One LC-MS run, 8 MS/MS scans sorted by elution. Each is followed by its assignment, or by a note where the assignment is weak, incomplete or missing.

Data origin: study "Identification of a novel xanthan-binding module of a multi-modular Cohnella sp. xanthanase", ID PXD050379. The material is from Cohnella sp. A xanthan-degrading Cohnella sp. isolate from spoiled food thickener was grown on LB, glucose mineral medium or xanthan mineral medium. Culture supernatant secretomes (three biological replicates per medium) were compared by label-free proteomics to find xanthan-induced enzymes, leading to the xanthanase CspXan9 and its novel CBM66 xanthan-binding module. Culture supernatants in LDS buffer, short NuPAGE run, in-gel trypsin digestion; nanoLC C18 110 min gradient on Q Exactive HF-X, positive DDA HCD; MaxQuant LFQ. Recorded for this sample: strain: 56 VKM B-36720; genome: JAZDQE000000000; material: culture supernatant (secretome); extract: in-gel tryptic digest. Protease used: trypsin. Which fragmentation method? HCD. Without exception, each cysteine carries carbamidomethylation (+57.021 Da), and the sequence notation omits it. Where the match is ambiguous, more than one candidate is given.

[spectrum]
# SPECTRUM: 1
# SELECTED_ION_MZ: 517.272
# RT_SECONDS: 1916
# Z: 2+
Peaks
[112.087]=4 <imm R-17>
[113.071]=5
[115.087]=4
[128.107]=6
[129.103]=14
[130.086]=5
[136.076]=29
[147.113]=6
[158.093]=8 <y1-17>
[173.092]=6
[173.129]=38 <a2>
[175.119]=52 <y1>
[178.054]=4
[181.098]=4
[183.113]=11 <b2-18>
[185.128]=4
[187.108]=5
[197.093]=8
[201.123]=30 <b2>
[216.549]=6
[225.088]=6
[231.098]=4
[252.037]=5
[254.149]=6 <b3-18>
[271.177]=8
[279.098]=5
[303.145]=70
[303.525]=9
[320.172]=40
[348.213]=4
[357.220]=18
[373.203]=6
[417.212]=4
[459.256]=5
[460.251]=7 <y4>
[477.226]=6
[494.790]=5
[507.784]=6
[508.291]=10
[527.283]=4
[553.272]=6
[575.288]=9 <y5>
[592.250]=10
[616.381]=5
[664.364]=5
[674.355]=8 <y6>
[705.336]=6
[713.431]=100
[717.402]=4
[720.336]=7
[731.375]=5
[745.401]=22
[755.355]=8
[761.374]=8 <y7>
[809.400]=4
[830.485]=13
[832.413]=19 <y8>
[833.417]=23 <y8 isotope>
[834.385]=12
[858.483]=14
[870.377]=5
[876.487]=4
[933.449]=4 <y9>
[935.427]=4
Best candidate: VTASVDAVDR at M+1
Estimated confidence: 0.99
Formula: C42H73N13O17
Bond coverage: 7 of 9

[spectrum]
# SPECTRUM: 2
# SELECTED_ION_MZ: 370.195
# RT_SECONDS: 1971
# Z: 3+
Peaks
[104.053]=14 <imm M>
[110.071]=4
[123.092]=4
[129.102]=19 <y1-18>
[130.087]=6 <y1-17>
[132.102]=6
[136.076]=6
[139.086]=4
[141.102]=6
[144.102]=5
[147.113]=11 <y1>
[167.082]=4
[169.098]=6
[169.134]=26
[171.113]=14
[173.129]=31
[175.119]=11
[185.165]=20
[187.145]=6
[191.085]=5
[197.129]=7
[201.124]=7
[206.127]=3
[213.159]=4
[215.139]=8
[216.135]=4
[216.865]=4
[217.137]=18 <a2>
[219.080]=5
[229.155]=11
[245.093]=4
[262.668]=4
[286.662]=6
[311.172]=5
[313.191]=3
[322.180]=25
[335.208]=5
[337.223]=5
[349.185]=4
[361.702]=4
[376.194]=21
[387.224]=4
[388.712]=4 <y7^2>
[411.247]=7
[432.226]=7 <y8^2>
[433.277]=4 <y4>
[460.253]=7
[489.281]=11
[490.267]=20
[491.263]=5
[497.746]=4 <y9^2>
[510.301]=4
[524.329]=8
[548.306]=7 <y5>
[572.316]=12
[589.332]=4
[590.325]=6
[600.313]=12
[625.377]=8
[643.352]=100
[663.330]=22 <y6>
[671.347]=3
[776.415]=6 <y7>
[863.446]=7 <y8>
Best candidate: IMSLDDASKK at M+1
Estimated confidence: 0.99
Formula: C46H82N12O17S
Bond coverage: 7 of 9

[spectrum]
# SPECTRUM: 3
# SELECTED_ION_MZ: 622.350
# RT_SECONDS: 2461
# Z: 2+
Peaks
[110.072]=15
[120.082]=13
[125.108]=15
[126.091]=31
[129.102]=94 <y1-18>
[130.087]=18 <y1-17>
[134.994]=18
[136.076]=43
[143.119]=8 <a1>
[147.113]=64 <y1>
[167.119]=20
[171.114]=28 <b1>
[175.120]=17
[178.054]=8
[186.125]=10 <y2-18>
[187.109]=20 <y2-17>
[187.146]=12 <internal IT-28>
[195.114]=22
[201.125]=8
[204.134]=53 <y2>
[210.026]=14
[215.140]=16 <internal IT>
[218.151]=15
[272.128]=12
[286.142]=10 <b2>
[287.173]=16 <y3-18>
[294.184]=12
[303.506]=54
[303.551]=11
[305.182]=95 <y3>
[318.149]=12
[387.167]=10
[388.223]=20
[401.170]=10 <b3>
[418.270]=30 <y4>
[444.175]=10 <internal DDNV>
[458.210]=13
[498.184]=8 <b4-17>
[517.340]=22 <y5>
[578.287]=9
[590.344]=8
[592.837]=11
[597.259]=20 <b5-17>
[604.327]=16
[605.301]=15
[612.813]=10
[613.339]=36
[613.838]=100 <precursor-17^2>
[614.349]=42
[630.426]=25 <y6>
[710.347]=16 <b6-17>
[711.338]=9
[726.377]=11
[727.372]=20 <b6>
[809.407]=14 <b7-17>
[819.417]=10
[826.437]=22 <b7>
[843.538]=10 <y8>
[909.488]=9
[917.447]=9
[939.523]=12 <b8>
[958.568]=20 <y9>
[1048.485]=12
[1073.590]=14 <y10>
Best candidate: (ac)-KDDNVIVITGK
Estimated confidence: 0.90
Formula: C54H94N14O19
Bond coverage: 9 of 10

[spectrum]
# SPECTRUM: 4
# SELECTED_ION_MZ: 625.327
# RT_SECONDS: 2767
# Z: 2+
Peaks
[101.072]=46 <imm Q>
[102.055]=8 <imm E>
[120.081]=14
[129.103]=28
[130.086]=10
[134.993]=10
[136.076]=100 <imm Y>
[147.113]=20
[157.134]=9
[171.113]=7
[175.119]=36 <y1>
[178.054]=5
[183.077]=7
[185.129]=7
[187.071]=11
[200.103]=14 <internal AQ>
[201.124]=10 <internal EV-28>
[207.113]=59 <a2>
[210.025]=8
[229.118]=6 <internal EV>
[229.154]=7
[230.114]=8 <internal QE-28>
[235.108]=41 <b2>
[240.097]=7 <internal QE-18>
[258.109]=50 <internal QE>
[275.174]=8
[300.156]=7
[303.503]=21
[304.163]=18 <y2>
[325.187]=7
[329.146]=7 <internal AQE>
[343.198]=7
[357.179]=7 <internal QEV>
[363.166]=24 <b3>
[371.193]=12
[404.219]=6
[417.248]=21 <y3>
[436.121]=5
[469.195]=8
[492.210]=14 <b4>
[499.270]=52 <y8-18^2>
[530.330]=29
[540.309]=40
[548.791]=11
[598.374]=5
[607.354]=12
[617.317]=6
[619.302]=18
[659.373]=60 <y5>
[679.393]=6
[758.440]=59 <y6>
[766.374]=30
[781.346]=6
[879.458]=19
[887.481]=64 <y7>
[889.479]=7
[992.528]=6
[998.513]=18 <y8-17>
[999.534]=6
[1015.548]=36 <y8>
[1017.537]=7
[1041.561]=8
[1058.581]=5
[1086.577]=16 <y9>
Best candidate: YAQEVE(me)VLER
Estimated confidence: 0.40
Alternatives: another sequence or form (prob. 0.60)

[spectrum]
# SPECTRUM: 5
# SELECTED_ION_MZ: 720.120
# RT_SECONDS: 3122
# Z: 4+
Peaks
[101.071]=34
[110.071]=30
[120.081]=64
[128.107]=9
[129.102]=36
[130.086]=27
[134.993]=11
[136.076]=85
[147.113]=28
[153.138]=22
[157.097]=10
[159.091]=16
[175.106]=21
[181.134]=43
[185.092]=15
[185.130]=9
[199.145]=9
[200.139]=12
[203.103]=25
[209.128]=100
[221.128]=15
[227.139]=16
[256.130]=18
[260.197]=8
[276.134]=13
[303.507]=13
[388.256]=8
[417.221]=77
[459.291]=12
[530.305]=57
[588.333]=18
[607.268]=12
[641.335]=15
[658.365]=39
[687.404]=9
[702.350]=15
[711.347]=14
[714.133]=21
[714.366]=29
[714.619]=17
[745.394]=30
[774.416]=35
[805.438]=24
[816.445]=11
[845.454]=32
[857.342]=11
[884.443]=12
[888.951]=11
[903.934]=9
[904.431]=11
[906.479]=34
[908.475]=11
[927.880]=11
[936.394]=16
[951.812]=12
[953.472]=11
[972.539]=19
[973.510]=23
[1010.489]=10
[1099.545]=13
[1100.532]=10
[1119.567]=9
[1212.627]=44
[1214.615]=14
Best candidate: no peptide assigned

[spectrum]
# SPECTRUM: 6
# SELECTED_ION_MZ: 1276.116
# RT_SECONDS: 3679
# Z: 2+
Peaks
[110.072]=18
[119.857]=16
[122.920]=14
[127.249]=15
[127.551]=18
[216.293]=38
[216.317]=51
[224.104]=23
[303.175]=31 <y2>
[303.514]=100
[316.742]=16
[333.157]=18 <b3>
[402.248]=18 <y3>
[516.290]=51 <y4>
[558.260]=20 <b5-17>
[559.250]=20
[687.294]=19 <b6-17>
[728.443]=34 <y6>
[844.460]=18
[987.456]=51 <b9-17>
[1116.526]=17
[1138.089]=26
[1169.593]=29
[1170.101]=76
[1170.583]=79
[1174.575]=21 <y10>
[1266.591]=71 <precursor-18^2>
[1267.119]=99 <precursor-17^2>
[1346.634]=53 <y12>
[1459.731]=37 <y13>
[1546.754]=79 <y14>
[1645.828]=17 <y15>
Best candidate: QGFLEESNVSLGDEMADLVNVQR at M+1
Estimated confidence: 0.90
Formula: C107H172N30O40S
Bond coverage: 10 of 22

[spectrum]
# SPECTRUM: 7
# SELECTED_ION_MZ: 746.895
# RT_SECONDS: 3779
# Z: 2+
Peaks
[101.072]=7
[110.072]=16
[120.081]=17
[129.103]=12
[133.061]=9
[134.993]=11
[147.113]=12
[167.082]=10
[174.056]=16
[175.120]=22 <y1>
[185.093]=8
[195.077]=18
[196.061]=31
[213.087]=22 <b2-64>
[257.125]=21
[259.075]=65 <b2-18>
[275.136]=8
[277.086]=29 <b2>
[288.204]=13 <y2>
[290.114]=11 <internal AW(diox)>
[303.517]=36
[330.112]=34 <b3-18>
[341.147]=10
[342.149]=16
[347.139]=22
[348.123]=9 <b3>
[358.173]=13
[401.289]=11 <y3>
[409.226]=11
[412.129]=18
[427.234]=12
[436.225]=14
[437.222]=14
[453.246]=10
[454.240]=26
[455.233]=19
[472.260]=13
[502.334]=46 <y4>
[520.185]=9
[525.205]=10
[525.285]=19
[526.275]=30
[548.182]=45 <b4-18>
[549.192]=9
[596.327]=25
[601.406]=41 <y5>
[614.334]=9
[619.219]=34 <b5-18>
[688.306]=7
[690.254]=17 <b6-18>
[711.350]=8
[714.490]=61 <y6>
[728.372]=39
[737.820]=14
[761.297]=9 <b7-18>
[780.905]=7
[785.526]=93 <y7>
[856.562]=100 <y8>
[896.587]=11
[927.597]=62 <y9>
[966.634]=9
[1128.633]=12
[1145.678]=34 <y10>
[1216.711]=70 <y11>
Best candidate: EM(ox)AW(diox)AAALVTLLR
Estimated confidence: 0.90
Formula: C66H109N17O20S
Bond coverage: 11 of 12

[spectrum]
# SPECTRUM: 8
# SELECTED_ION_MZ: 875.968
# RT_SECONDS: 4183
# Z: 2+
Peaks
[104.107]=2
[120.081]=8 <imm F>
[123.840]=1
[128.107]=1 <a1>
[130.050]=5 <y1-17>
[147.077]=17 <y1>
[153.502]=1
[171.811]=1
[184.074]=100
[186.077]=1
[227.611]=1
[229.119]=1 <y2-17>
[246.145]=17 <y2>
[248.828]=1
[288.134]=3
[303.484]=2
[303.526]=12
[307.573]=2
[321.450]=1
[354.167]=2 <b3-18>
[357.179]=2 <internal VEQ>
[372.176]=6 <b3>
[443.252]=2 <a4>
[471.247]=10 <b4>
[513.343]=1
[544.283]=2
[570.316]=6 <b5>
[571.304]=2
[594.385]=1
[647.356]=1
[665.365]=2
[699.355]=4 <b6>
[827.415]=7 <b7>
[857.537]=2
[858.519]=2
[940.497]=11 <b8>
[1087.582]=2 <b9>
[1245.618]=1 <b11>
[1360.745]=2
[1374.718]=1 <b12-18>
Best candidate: (ac)-LTDVVEQIFGTFIVQ
Estimated confidence: 0.85
Alternatives: another sequence or form (prob. 0.15)
Formula: C82H127N17O25
Bond coverage: 10 of 14